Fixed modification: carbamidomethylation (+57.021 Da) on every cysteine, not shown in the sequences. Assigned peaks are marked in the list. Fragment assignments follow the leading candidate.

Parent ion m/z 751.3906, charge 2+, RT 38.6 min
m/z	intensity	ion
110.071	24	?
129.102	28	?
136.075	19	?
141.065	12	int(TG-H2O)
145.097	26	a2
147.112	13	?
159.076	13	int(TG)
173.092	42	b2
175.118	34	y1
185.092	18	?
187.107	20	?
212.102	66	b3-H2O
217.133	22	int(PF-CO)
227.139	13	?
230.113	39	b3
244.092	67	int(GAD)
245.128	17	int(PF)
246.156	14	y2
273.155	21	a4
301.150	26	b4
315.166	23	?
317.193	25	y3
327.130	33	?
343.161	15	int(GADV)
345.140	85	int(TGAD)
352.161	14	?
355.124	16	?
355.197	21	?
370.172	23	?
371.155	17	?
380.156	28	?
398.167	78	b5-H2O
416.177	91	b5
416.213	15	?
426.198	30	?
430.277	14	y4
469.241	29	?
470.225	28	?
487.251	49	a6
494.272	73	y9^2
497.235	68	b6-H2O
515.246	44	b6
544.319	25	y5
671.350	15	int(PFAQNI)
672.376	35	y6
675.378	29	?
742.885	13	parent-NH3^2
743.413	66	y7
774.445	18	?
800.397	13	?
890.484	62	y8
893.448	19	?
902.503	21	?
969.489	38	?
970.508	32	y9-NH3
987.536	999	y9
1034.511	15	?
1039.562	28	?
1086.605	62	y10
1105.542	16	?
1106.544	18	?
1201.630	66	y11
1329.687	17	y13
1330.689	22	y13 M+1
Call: ATGADVPFAQNIAAR
Estimated confidence: almost certain
Formula: C65H104N20O21
Calculated monoisotopic mass: 1500.7685 Da
Mass error: -1.2 ppm
Bond coverage: 13 of 14
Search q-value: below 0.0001
Protein match: Glucose-6-phosphate isomerase (pgi, A0A2G9IE43)
Protein positions: 237-251
Protein's organism: Prevotella intermedia
Measured neutral mass: 1500.767 Da

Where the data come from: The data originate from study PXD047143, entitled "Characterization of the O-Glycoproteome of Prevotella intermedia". Source organism: Prevotella intermedia ATCC 25611 = DSM 20706. Experimental condition: strain: ATCC 25611. Cleaved with trypsin. Acquisition was done on Orbitrap Fusion Lumos.